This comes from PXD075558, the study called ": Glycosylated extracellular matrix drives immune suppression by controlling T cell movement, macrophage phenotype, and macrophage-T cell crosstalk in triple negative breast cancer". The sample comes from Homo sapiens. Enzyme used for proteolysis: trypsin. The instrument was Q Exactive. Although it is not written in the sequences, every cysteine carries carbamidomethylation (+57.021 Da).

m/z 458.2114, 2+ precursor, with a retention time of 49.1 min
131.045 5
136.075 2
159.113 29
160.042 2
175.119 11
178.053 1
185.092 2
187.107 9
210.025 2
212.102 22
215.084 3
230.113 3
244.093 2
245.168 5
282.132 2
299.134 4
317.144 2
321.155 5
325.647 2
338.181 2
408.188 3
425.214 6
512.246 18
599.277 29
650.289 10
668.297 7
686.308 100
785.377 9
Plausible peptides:
- [Carbamyl]-SVSSSSYR (confidence 0.90)
Modifications: carbamylation on the N-terminus; Formula: C36H58N12O16; Monoisotopic mass: 914.4094 Da; Error: -1.2 ppm; Share of listed intensity explained: 89%; Backbone bonds with an ion: 7 of 7; Protein match: Vimentin (VIM, P08670); Protein positions: 5-12; Taxon: Homo sapiens; Measured neutral mass: 914.408 Da
Fragment matches: 175.119 -> y1, 338.181 -> y2, 425.214 -> y3, 512.246 -> y4, 599.277 -> y5, 686.308 -> y6, 785.377 -> y7, 131.045 -> b1, 230.113 -> b2, 317.144 -> b3, 321.155 -> y2-NH3, 408.188 -> y3-NH3, 668.297 -> y6-H2O, 212.102 -> b2-H2O, 299.134 -> b3-H2O, 159.113 -> int. VS-CO, 187.107 -> int. VS, 136.075 -> imm Y